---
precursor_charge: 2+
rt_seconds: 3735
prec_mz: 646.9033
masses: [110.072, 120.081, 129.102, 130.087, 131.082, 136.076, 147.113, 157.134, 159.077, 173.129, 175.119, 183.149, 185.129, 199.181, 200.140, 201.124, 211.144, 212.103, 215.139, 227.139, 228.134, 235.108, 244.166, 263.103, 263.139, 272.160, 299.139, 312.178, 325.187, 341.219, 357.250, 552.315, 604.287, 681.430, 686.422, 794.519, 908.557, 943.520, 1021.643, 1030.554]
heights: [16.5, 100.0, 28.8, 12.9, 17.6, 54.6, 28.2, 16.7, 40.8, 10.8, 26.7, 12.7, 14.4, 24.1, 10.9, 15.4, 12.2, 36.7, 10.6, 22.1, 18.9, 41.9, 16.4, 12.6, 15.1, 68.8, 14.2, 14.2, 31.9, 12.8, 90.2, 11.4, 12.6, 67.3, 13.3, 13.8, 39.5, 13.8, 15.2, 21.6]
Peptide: SALINLPNIPLK (prob. 99%)
Mods: none; Chemical formula: C60H105N15O16; Bond coverage: 7 of 11; Stretches of unproven order: S1-A2, P7-I9, P10-L11
Explained peaks:
- 129.10: y1-H2O
- 130.09: y1-NH3
- 131.08: a2
- 147.11: y1
- 157.13: internal AL-CO
- 159.08: b2
- 183.15: internal LP-CO
- 185.13: internal AL
- 200.14: internal IN-CO
- 211.14: internal LP
- 212.10: internal PN
- 228.13: internal IN
- 244.17: a3
- 272.16: b3
- 325.19: internal NLP
- 341.22: y6++
- 357.25: y3
- 681.43: y6
- 794.52: y7
- 908.56: y8
- 1021.64: y9

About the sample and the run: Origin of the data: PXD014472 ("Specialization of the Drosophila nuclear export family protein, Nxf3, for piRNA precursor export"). This sample is of Drosophila melanogaster origin. Ovaries from about 100 w1118 flies lysed in RIPA buffer, Nxf3 immunoprecipitated with an antibody on protein A/G magnetic beads, trypsin-digested on beads, analysed on a Q Exactive HF and searched with SequestHT in Proteome Discoverer 2.2. Sample conditions: strain: w1118; material: ovary; genotype: wild type (control); time: 3-5 days old; treatment: Nxf3 immunoprecipitation; extract: anti-Nxf3 immunoprecipitate, on-bead trypsin digest. The digest was prepared with trypsin. Data were collected with HCD fragmentation on Q Exactive HF.